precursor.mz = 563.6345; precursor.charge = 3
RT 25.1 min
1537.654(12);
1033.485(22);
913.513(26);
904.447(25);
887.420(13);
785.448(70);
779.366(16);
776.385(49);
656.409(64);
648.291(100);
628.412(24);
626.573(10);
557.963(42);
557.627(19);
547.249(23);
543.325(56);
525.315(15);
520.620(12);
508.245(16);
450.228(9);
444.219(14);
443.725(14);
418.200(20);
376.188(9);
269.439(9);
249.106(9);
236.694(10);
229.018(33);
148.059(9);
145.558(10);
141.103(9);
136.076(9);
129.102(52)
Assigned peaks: 148.059 y1+ | 418.200 y3+ | 547.249 y4+ | 648.291 y5+ | 776.385 y6+ | 904.447 y7+ | 1033.485 y8+ | 543.325 b5+ | 656.409 b6+ | 785.448 b7+ | 913.513 b8+ | 887.420 y7-NH3+ | 443.725 y7-H2O++ | 444.219 y7-NH3++ | 508.245 y8-H2O++ | 525.315 b5-H2O+ | 628.412 a6+ | 557.627 parent-H2O+++ | 557.963 parent-NH3+++
Leading candidate: RVISSIEQKTERNE
Posterior probability: 0.99
Mods: none
Calculated monoisotopic mass: 1687.8853 Da
Error: -2.2 ppm
Intensity explained: 75%
Backbone bonds with an ion: 8 of 13
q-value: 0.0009
Protein: 14-3-3 protein beta/alpha (YWHAB, P31946)

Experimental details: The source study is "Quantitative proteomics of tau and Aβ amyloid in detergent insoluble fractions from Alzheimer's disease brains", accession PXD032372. The origin of the sample is Homo sapiens. Experimental condition: material: frontal cortex; clinical group: Alzheimer's disease. The sample was digested using Lys-N. Setup: Orbitrap Eclipse, HCD.